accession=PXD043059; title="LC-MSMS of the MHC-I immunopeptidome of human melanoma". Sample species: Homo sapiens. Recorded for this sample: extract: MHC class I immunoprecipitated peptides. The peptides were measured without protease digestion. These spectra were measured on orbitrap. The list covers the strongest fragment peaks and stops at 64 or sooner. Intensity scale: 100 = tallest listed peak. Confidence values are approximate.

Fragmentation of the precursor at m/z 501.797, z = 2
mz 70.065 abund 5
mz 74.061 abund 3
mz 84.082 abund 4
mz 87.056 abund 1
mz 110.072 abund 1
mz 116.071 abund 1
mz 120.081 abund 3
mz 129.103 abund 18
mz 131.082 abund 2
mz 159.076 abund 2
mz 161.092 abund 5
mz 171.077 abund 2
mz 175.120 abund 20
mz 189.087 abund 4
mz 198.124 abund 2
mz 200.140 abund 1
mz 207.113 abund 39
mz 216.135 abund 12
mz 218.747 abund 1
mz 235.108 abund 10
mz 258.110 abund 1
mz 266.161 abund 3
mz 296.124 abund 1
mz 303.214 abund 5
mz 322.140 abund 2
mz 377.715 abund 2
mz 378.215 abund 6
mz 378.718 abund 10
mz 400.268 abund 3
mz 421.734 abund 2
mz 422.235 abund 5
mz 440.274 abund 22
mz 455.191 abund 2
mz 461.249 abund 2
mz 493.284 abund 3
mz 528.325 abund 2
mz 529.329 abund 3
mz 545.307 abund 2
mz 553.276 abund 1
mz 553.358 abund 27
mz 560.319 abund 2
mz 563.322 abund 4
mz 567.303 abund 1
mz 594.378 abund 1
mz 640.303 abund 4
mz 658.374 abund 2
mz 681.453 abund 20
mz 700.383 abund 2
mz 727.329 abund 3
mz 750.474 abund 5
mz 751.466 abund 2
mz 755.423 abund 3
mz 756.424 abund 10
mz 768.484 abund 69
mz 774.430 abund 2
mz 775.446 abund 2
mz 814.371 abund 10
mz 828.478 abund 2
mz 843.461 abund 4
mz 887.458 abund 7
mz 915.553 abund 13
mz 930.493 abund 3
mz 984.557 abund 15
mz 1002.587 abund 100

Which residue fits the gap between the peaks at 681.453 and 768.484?
gap=87.031; residue=serine (S); residue mass=87.032

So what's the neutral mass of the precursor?
Using (m/z − 1.00728) × 2, the mass is 1001.579 Da.

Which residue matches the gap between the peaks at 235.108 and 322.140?
The peaks are 87.032 apart, matching serine (S) with residue mass 87.032.

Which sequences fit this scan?
SFSKIHKR
How sure: 99%

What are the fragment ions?
imm(K-NH3)	84.082
imm(H)	110.072
imm(F)	120.081
y1	175.120
int SK-H2O	198.124
a2	207.113
int SK	216.135
b2	235.108
int HK	266.161
y2	303.214
b3	322.140
y3	440.274
prec-NH3++	493.284
b5-H2O	545.307
y4	553.358
b5	563.322
y5	681.453
b6	700.383
y6-H2O	750.474
y6	768.484
b7	828.478
y7	915.553
prec	1002.587